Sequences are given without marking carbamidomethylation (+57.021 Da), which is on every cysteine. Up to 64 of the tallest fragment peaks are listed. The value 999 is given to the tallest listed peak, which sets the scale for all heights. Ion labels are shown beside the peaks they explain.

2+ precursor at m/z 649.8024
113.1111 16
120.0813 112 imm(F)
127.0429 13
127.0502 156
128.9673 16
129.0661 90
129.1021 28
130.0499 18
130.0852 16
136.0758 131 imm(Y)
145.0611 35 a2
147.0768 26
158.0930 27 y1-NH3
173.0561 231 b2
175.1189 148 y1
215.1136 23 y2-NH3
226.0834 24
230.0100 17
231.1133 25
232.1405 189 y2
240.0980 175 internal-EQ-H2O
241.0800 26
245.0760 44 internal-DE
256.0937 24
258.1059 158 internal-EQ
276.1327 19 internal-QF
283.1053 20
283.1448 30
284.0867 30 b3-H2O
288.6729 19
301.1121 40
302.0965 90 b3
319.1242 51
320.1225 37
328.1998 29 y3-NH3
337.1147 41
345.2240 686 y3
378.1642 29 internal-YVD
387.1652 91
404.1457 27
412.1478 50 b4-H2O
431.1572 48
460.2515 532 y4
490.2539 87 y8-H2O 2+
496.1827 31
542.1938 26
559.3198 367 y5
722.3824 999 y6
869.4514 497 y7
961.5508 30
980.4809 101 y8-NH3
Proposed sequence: GDEQFYVDLGR
Reliability: confident, 99%
Alternatives: nothing close
Modifications: none; Elemental formula: C57H83N15O20; Calculated mass: 1297.5939 Da; Bonds covered: 9 of 10; Source protein: HLA class II histocompatibility antigen, DQ alpha 1 chain (HLA-DQA1, P01909); Residues: 54-64; Species: Homo sapiens; Neutral mass: 1297.590 Da; Residues the ladder does not order: G1-D2

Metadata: The sample was prepared from Homo sapiens. Dissociation method: HCD.